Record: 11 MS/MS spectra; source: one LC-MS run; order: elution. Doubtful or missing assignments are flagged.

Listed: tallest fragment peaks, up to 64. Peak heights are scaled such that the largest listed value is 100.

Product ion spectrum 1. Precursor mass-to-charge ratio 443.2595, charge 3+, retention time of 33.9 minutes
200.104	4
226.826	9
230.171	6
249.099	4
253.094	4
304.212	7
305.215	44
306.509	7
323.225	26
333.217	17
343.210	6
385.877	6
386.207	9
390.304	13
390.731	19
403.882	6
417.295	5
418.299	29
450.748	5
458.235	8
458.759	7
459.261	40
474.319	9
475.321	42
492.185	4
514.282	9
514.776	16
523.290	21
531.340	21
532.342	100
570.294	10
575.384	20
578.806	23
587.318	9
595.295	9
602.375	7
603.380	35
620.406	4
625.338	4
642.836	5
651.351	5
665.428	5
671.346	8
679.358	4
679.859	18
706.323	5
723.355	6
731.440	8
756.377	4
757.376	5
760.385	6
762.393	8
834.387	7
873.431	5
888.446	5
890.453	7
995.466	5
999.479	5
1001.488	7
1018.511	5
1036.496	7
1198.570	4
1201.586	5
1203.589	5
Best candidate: (tmtpro)-LGEALEHVR
Probability: 75%
Not ruled out: another sequence or form (confidence 25%)
Peak annotations: 305.215 = whole tag, 475.321 = b2, 418.299 = b1, 390.304 = a1

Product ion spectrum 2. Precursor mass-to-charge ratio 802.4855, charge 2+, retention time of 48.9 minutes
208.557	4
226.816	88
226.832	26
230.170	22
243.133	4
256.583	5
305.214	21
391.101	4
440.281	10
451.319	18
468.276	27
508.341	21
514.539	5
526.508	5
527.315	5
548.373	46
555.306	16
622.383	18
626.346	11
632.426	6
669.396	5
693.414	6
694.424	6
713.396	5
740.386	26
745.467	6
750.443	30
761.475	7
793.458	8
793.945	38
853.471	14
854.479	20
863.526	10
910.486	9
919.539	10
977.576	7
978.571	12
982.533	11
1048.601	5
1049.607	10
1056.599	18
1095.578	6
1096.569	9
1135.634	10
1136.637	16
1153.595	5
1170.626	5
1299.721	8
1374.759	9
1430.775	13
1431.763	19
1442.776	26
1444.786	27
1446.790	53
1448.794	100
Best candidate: (tmtpro)-TLIETGHPK(tmtpro)
Probability: 90%
Not ruled out: nothing close
Chemical formula: C60[13C]14H124N14[15N]4O20
Theoretical neutral mass: 1602.9590 Da
Peak annotations: 548.373 = y2, 305.214 = whole tag, 1056.599 = b7, 451.319 = y1, 1135.634 = b8-H2O, 919.539 = b6, 761.475 = b4, 632.426 = b3
Likely also present: (tmtpro)-YSANLGANGK(tmtpro), charge 2, m/z 801.96; its peaks: 508.341 = y2, 555.306 = b2, 622.383 = y3, 626.346 = b3, 740.386 = b4, 750.443 = y5, 853.471 = b5, 863.526 = y6, 1048.601 = y8, 1095.578 = b8

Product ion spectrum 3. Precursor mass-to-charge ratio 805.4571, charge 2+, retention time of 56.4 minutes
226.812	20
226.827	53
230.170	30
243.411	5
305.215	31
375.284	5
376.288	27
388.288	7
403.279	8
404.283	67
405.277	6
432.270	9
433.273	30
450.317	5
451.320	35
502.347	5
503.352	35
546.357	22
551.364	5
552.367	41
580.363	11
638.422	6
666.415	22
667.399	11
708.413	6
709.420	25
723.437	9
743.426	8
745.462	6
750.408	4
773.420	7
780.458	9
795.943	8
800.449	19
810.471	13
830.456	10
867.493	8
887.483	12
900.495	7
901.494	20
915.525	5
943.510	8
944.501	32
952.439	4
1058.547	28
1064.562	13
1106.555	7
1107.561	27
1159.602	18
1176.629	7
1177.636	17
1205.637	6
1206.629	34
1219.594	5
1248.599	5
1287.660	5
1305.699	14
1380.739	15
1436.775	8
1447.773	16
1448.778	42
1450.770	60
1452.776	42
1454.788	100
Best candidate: (tmtpro)-VVYGGYDTK(tmtpro)
Probability: 99%
Not ruled out: nothing close
Chemical formula: C62[13C]14H118N12[15N]4O21
Theoretical neutral mass: 1608.9009 Da
Peak annotations: 404.283 = b1, 552.367 = y2, 503.352 = b2, 451.320 = y1, 1206.629 = y8, 944.501 = y6, 305.215 = whole tag, 1058.547 = b7, 376.288 = a1, 1107.561 = y7, 666.415 = b3, 1159.602 = b8, 887.483 = y5, 667.399 = y3, 830.456 = y4, 780.458 = b5, 723.437 = b4, 943.510 = b6, 638.422 = a3, 915.525 = a6
Likely also present: (tmtpro)-QLYTGYEK(tmtpro), charge 2, m/z 805.46; its peaks: 546.357 = b2, 580.363 = y2, 709.420 = b3, 743.426 = y3, 800.449 = y4, 810.471 = b4, 867.493 = b5, 901.494 = y5, 1064.562 = y6, 1177.636 = y7

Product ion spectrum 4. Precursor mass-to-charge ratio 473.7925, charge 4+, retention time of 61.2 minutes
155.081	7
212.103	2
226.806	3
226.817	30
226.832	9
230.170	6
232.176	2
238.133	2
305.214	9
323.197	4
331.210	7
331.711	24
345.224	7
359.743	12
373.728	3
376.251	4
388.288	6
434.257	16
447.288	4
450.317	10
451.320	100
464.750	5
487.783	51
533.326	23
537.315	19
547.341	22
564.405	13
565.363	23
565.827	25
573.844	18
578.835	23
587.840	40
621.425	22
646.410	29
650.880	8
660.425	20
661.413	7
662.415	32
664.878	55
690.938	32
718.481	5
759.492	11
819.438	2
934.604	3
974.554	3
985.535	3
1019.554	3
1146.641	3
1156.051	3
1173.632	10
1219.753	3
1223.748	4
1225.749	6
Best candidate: (tmtpro)-LGDRVEVTPGLK(tmtpro)
Probability: 98%
Not ruled out: nothing close
Chemical formula: C72[13C]14H148N18[15N]4O24
Theoretical neutral mass: 1891.1388 Da
Peak annotations: 451.320 = y1, 664.878 = b10(2+), 487.783 = b6(2+), 587.840 = b8(2+), 578.835 = b8-H2O(2+), 621.425 = y3, 537.315 = b7(2+), 564.405 = y2, 359.743 = y4(2+), 305.214 = whole tag, 155.081 = int. PG, 718.481 = y4, 373.728 = b4(2+), 974.554 = b6

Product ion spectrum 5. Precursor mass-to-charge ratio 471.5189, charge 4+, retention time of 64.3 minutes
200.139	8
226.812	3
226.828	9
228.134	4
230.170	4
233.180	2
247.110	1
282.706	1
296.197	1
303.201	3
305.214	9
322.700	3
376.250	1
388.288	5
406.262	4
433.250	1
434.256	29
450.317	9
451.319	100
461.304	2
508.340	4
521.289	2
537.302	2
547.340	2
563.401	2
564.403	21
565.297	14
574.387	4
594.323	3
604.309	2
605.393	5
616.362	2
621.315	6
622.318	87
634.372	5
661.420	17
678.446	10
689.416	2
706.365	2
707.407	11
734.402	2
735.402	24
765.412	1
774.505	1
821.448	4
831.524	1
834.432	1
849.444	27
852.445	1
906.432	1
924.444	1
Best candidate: (tmtpro)-SEQGMSLLQPGK(tmtpro)
Probability: 98%
Not ruled out: nothing close
Chemical formula: C69[13C]14H141N17[15N]4O25S
Theoretical neutral mass: 1882.0479 Da
Peak annotations: 451.319 = y1, 305.214 = whole tag, 605.393 = y3, 508.340 = y2, 303.201 = y3(2+), 706.365 = b4, 521.289 = b2, 906.432 = b6-H2O, 924.444 = b6
Likely also present: (tmtpro)-EMGLNIK(tmtpro), charge 3, m/z 471.62; its peaks: 564.403 = y2, 565.297 = b2, 622.318 = b3, 678.446 = y3, 735.402 = b4, 849.444 = b5

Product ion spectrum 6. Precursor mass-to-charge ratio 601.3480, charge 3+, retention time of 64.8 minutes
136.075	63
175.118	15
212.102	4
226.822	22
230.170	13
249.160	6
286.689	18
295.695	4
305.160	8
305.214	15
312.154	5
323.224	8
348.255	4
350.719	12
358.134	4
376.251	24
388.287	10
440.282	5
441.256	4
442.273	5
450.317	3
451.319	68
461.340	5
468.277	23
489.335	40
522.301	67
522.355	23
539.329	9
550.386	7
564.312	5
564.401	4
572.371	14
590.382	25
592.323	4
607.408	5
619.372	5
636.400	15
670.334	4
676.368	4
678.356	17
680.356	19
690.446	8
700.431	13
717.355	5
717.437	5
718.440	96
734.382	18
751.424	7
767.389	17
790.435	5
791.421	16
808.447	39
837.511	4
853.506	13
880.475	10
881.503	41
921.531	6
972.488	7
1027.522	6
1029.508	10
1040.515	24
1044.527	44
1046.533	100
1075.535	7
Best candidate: (tmtpro)-AITQYIGDNAK(tmtpro)
Probability: 99%
Not ruled out: nothing close
Chemical formula: C68[13C]14H134N16[15N]4O24
Theoretical neutral mass: 1801.0231 Da
Peak annotations: 718.440 = b4, 451.319 = y1, 136.075 = imm Y, 881.503 = b5, 489.335 = b2, 808.447 = y5, 590.382 = b3, 376.251 = b1, 522.355 = y2, 791.421 = y5-NH3, 305.214 = whole tag, 636.400 = y3, 572.371 = b3-H2O, 700.431 = b4-H2O, 853.506 = a5, 690.446 = a4, 751.424 = y4, 921.531 = y6, 619.372 = y3-NH3, 461.340 = a2, 790.435 = y5-H2O, 358.134 = int. GDNA, 348.255 = a1
Likely also present: (tmtpro)-YPDSIFR, charge 2, m/z 601.33; its peaks: 175.118 = y1, 522.301 = y4, 680.356 = b3, 734.382 = y6, 767.389 = b4, 880.475 = b5

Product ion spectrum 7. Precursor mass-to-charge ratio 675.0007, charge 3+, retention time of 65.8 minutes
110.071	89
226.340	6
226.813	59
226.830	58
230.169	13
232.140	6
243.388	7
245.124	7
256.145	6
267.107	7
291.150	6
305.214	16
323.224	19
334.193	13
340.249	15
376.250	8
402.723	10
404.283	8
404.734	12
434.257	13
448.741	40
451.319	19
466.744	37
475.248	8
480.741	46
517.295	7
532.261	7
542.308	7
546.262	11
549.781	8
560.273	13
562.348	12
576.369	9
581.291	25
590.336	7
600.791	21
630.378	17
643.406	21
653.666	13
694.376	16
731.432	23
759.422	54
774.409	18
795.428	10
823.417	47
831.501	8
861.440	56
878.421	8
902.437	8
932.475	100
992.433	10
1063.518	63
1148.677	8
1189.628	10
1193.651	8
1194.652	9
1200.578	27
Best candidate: (tmtpro)-EM(ox)LEHMASTLAQGER
Probability: 99%
Not ruled out: nothing close
Chemical formula: C77[13C]7H140N22[15N]2O29S2
Theoretical neutral mass: 2021.9835 Da
Peak annotations: 932.475 = y9, 110.071 = imm H, 1063.518 = y10, 861.440 = y8, 759.422 = b4-CH4SO, 823.417 = b4, 480.741 = b5(2+), 466.744 = y9(2+), 1200.578 = y11, 581.291 = b2, 600.791 = y11(2+), 774.409 = y7, 630.378 = b3-CH4SO, 694.376 = b3, 305.214 = whole tag, 434.257 = b1, 560.273 = y5, 653.666 = parent-CH4SO(3+), 546.262 = b6(2+), 517.295 = b2-CH4SO, 532.261 = y10(2+), 267.107 = int. EH, 245.124 = y4(2+)

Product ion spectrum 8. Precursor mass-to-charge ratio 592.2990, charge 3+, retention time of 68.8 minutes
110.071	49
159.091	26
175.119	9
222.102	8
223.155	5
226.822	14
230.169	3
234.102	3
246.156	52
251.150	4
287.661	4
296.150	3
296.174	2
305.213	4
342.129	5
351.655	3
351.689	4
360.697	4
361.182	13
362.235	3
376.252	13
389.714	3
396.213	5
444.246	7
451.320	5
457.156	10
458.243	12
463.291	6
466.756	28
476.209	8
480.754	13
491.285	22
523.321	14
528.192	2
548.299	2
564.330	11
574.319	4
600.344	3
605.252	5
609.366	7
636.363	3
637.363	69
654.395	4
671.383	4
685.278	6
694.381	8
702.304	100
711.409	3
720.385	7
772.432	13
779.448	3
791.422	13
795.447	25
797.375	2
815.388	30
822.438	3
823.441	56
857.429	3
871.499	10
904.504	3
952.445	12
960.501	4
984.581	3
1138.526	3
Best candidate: (tmtpro)-AFNWHLPEDDAR
Probability: 99%
Not ruled out: nothing close
Chemical formula: C74[13C]7H116N20[15N]2O23
Theoretical neutral mass: 1773.8759 Da
Peak annotations: 702.304 = y6, 637.363 = b3, 823.441 = b4, 246.156 = y2, 110.071 = imm H, 815.388 = y7, 159.091 = imm W, 795.447 = a4, 523.321 = b2, 361.182 = y3, 376.252 = b1, 480.754 = b5(2+), 952.445 = y8, 457.156 = int. PEDD, 175.119 = y1, 476.209 = y4, 609.366 = a3, 685.278 = y6-NH3, 605.252 = y5, 223.155 = int. HL-CO, 342.129 = int. PED, 251.150 = int. HL, 305.213 = whole tag, 960.501 = b5, 351.655 = y6(2+), 1138.526 = y9, 797.375 = y7-H2O, 528.192 = int. PEDDA

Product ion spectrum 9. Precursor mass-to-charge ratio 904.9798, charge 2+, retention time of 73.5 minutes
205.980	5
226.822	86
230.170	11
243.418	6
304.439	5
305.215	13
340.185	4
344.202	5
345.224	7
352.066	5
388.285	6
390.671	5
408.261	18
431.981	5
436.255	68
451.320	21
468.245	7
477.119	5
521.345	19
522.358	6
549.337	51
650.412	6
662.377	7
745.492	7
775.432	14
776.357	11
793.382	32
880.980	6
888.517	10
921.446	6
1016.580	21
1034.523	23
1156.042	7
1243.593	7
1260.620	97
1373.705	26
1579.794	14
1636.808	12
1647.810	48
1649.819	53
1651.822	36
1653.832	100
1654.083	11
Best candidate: (tmtpro)-MLPELQPYTQER
Probability: 90%
Not ruled out: nothing close
Chemical formula: C74[13C]7H130N18[15N]2O24S
Theoretical neutral mass: 1807.9463 Da
Peak annotations: 1260.620 = y10, 436.255 = b1, 549.337 = b2, 793.382 = y6, 1373.705 = y11, 1034.523 = y8, 1016.580 = b6, 521.345 = a2, 408.261 = a1, 775.432 = b4, 305.215 = whole tag, 776.357 = y6-NH3, 888.517 = b5, 1243.593 = y10-NH3, 468.245 = int. PELQ, 921.446 = y7, 340.185 = int. LPE

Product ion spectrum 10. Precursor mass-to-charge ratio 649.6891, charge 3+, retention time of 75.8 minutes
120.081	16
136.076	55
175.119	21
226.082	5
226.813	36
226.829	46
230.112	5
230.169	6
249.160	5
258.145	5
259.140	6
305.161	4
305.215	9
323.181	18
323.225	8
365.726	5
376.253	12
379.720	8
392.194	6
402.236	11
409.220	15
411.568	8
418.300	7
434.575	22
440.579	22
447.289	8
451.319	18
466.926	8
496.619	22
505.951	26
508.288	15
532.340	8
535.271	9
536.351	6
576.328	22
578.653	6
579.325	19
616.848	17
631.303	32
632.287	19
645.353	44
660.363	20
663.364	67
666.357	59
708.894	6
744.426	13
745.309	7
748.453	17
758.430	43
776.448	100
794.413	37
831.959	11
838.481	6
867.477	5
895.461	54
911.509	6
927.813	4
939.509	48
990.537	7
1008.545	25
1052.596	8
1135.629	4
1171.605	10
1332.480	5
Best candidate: (tmtpro)-AAESLYLTQSAVSFR
Probability: 99%
Not ruled out: nothing close
Chemical formula: C81[13C]7H140N20[15N]2O27
Theoretical neutral mass: 1946.0434 Da
Peak annotations: 776.448 = b5, 663.364 = b4, 666.357 = y6, 136.076 = imm Y, 895.461 = y8, 939.509 = b6, 645.353 = b4-H2O, 758.430 = b5-H2O, 794.413 = y7, 1008.545 = y9, 576.328 = b3, 175.119 = y1, 579.325 = y5, 748.453 = a5, 120.081 = imm F, 409.220 = y3, 508.288 = y4, 376.253 = b1, 1171.605 = y10, 305.215 = whole tag, 447.289 = b2, 1052.596 = b7, 990.537 = y9-H2O, 392.194 = y3-NH3, 258.145 = int. SAV, 230.112 = int. TQ, 1135.629 = b8-H2O, 305.161 = y2-NH3

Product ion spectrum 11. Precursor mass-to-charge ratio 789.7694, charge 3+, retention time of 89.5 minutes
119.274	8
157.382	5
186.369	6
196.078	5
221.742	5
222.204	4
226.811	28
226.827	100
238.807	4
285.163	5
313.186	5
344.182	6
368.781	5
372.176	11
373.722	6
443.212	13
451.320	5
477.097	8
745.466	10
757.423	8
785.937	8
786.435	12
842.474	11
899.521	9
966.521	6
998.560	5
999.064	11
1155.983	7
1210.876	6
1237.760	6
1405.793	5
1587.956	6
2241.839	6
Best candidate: (ac)-TDIAQLLGK(tmtpro)DADNLLQHR
Probability: 90%
Not ruled out: nothing close
Chemical formula: C96[13C]7H172N28[15N]2O33
Theoretical neutral mass: 2366.2879 Da
Peak annotations: 443.212 = b4, 786.435 = y11(2+) iso1, 999.064 = y15(2+) iso1, 372.176 = b3, 842.474 = y12(2+), 757.423 = y10(2+), 785.937 = y11(2+), 966.521 = y8, 344.182 = a3, 998.560 = y15(2+)

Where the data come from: Peptides were produced with trypsin as the protease. Spectra were acquired on Orbitrap Fusion Lumos.